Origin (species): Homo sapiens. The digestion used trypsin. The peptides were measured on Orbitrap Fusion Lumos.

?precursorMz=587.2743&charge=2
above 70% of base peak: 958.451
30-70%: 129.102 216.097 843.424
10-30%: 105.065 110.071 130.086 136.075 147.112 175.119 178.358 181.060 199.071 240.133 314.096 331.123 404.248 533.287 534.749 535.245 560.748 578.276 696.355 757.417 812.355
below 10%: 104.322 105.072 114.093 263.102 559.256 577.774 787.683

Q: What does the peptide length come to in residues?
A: It has 9 residues.

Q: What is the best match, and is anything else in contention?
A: SQDFYEKEK (almost certain)

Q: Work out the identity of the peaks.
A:
147.11	y1
404.25	y3
533.29	y4
696.36	y5
843.42	y6
958.45	y7
216.10	b2
331.12	b3
129.10	y1-H2O
130.09	y1-NH3
534.75	y8-H2O(2+)
535.25	y8-NH3(2+)
199.07	b2-NH3
314.10	b3-NH3
263.10	internal DF
136.08	immonium Y

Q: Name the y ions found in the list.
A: y1, y3, y4, y5, y6 and y7.

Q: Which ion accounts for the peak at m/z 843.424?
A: The ion y6 gives the peak at m/z 843.424; it corresponds to the last 6 residues (FYEKEK), charge 1+.

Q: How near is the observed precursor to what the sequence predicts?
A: Using the theoretical m/z of 587.2748, one obtains an error of -0.8 ppm.